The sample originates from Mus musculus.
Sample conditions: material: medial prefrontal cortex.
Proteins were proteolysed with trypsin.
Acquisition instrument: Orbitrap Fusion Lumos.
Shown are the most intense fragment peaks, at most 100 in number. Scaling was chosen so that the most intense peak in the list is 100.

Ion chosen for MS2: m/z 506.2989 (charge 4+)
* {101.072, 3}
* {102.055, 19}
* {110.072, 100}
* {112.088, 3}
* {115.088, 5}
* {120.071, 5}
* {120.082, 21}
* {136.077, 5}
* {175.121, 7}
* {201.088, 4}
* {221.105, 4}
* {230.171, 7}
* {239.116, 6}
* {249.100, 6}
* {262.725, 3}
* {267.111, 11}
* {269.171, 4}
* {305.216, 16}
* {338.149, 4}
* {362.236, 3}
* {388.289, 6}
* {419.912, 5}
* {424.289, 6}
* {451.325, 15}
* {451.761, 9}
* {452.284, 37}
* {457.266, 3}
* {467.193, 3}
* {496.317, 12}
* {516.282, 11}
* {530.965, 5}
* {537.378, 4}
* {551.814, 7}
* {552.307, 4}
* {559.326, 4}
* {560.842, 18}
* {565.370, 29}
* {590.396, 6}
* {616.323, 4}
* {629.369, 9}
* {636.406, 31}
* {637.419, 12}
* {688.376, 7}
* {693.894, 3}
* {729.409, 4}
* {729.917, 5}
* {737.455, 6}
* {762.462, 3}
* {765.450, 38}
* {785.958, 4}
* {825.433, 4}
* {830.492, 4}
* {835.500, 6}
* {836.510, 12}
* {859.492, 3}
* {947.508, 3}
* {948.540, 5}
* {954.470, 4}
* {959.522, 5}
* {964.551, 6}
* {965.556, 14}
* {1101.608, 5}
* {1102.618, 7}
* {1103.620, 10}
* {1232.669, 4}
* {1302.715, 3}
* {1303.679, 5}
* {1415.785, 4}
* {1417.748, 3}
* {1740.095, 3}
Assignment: [+304.2071]-FLAEHEAEALRK[+304.2071] (99%)
Modifications: a TMTpro tag on the N-terminus and a TMTpro tag on K12
Elemental formula: C79[13C]14H150N20[15N]4O25
Calculated mass: 2021.1555 Da
Error: +5.4 ppm
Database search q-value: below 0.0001
Taxon: Mus musculus
Order not shown by the fragments: A7-E8, A9-R11
Annotated peaks:
102.055,E immonium
110.072,H immonium
112.088,R-NH3 immonium
120.082,F immonium
201.088,internal-AE
239.116,internal-EH-CO
249.100,internal-EH-H2O
267.111,internal-EH
305.216,cleaved tag
338.149,internal-AEH
419.912,y8 3+
424.289,a1
451.325,y1
451.761,b5 2+
452.284,b1
467.193,internal-AEHE
496.317,y6 2+
516.282,b6 2+
537.378,a2
560.842,y7 2+
565.370,b2
590.396,y2-NH3
616.323,b8 2+
629.369,y8 2+
636.406,b3
693.894,y9 2+
729.409,y10 2+
729.917,y10 2+ iso1
737.455,a4
765.450,b4
785.958,y11 2+